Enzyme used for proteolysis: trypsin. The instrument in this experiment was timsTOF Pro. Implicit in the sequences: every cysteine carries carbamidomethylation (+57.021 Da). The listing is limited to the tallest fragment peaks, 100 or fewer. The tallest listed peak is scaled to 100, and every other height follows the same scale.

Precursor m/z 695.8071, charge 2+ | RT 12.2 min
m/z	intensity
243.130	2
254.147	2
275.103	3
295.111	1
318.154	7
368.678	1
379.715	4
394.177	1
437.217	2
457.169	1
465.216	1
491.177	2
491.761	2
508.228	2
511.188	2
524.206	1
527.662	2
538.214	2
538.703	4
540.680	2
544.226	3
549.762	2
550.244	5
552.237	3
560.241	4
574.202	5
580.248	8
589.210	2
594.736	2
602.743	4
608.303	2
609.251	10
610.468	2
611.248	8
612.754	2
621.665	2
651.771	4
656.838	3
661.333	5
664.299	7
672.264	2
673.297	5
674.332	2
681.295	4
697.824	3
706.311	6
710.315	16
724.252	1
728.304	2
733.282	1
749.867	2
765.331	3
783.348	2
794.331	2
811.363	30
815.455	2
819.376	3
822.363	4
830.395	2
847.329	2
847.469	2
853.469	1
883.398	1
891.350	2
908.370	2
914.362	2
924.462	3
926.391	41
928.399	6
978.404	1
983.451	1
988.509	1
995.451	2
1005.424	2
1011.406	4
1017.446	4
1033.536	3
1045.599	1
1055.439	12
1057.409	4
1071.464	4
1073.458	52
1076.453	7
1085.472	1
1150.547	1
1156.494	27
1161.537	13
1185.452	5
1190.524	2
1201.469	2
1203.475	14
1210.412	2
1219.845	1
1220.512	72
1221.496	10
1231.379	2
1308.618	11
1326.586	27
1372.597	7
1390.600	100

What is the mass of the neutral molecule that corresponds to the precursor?
Using (m/z − 1.00728) × 2, the mass is 1389.600 Da.

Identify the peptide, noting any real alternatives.
AVM[Oxidation]FDTTTNSCK
Certainty: 0.99

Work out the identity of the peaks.
394.177 y(3), 508.228 y(4), 710.315 y(6), 811.363 y(7), 926.391 y(8), 1073.458 y(9), 1220.512 y(10), 318.154 b(3), 465.216 b(4), 580.248 b(5), 681.295 b(6), 883.398 b(8), 794.331 y(7)-NH3, 908.370 y(8)-H2O, 1055.439 y(9)-H2O, 1156.494 y(10)-CH4SO, 1203.475 y(10)-NH3, 651.771 y(11)-NH3++, 1390.600 precursor, 511.188 internal M[Oxidation]FDT

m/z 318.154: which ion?
The peak at m/z 318.154 comes from b(3), that is, the first 3 residues (AVM), charge 1+.

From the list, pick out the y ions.
y3, y4, y6, y7, y8, y9 and y10.

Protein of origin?
Uncharacterized protein (AM587_10004340, A0A0W8CW84), residues 1013 to 1024; number of other genes with the same peptide: 2.